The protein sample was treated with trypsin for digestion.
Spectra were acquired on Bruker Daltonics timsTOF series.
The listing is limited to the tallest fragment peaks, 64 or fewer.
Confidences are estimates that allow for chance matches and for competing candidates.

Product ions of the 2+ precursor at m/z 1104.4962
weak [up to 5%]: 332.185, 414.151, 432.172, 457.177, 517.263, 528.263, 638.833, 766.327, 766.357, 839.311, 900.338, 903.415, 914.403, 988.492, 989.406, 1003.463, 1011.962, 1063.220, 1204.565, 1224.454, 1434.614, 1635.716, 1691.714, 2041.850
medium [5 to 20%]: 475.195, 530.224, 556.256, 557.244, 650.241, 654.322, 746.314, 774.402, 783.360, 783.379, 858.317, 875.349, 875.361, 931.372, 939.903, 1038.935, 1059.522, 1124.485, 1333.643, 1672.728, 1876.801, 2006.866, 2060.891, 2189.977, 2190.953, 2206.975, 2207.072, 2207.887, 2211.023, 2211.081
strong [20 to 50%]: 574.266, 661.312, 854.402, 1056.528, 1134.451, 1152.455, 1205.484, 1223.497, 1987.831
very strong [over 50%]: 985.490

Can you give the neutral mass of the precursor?
It comes to 2206.978 Da, via (m/z − 1.00728) × 2.

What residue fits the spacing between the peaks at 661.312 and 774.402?
For a gap of 113.090, the match is leucine or isoleucine (L/I), with residue mass 113.084.

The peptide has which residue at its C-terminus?
It is leucine or isoleucine (L/I).

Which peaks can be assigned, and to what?
- y10, 985.490
- b12, 1152.455
- b13-H2O, 1205.484
- b6, 574.266
- y11, 1056.528
- b13, 1223.497
- b21-H2O, 1987.831
- b12-H2O, 1134.451
- y7, 661.312
- b6-NH3, 557.244
- b20, 1876.801
- b9, 875.361
- b6-H2O, 556.256
- b5, 475.195
- b9-NH3, 858.317
- b8, 746.314
- y8, 774.402
- y14, 1333.643
- y3, 332.185
- y5, 517.263
- b11, 989.406
- b15, 1434.614
- b18, 1691.714

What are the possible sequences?
GMNTAVGDEGGYAPNLGSNAEAL (confident, 99%)

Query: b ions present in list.
b5, b6, b8, b9, b11, b12, b13, b15, b18 and b20.